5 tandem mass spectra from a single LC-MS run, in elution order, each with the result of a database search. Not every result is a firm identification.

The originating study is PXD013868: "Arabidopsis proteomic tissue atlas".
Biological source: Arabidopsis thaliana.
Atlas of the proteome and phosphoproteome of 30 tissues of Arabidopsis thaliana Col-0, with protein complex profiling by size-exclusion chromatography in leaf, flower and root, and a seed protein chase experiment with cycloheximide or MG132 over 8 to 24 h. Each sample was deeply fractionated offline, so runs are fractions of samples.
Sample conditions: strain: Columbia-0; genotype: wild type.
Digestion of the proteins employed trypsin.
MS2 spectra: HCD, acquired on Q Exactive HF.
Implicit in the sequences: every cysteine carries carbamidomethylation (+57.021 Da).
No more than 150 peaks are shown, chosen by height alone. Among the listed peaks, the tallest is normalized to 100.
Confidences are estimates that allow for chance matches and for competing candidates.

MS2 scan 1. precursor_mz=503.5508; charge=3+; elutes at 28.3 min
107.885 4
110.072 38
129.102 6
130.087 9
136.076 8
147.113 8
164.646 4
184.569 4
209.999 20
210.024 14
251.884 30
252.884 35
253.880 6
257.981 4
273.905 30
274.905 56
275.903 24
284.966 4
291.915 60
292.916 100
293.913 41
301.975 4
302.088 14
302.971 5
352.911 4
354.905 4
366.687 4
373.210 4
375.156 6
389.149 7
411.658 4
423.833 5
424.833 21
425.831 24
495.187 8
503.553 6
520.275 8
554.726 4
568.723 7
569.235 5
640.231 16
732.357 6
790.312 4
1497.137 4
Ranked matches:
1. HGSENDHPDFPEK, fairly confident
Elemental formula: C64H89N19O24
Mass error: -1.5 ppm
Cleavages seen: 5 of 12
Neutral mass: 1507.631 Da
Assignments:
147.113  y1
373.210  y3
520.275  y4
732.357  y6
640.231  b6
389.149  b7 2+
495.187  b9 2+
568.723  b10 2+
129.102  y1-H2O
130.087  y1-NH3
503.553  precursor 3+
110.072  Imm-H

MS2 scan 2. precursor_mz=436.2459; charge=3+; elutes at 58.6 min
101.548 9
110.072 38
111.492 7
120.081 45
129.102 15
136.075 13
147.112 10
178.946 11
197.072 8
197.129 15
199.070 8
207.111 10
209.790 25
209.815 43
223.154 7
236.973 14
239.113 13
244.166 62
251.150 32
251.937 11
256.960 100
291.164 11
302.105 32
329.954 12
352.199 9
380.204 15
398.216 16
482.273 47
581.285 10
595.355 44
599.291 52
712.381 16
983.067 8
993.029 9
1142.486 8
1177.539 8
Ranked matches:
1. HLFSNLITHPK, confident
Elemental formula: C61H95N17O15
Mass error: -2.7 ppm
Cleavages seen: 7 of 10
Neutral mass: 1305.716 Da
Assignments:
147.112  y1
244.166  y2
482.273  y4
595.355  y5
251.150  b2
398.216  b3
599.291  b5
712.381  b6
129.102  y1-H2O
380.204  b3-H2O
581.285  b5-H2O
223.154  a2
239.113  int. TH
352.199  int. ITH
110.072  Imm-H
120.081  Imm-F

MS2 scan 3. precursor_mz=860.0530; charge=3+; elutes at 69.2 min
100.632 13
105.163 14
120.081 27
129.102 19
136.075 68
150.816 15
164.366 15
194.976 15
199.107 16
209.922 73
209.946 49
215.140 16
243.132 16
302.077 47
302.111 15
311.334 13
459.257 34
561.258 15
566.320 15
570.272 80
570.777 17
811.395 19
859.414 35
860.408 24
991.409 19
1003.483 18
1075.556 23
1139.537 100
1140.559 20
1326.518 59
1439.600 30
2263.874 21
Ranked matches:
1. EREAEDNFYDGIPTYTM(ox)APSQK, tentative
Neutral mass: 2577.137 Da
Assignments:
459.257  y4
1139.537  y10
570.272  y10 2+
991.409  b8
1326.518  b11
1439.600  b12
129.102  y1-H2O
199.107  int. PT
120.081  Imm-F
136.075  Imm-Y
570.777  y10 2+ isotope

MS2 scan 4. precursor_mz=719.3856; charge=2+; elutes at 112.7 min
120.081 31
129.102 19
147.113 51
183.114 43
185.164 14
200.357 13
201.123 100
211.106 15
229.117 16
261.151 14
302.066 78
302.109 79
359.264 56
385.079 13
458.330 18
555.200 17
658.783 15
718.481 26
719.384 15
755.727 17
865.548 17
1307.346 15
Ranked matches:
1. EVDNDFFLVLVK, fairly confident
Elemental formula: C68H104N14O20
Mass error: +1.1 ppm
Cleavages seen: 5 of 11
Neutral mass: 1436.757 Da
Assignments:
147.113  y1
359.264  y3
458.330  y4
865.548  y7
229.117  b2
129.102  y1-H2O
211.106  b2-H2O
555.200  b5-H2O
201.123  a2
719.384  precursor 2+
120.081  Imm-F

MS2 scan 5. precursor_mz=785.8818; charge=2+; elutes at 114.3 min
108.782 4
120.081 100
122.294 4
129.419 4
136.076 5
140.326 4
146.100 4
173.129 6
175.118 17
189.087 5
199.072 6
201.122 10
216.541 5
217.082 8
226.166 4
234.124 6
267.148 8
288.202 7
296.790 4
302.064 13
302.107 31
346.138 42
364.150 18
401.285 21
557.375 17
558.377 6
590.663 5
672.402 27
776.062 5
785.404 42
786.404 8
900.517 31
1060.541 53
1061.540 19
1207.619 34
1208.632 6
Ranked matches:
1. DTFFCDIDGVLLR, confident
Elemental formula: C70H107N17O22S
Mass error: -0.4 ppm
Cleavages seen: 9 of 12
Neutral mass: 1569.749 Da
Assignments:
175.118  y1
288.202  y2
401.285  y3
557.375  y5
672.402  y6
900.517  y8
1060.541  y9
1207.619  y10
217.082  b2
364.150  b3
199.072  b2-H2O
346.138  b3-H2O
189.087  a2
120.081  Imm-F
558.377  y5 isotope
1061.540  y9 isotope
1208.632  y10 isotope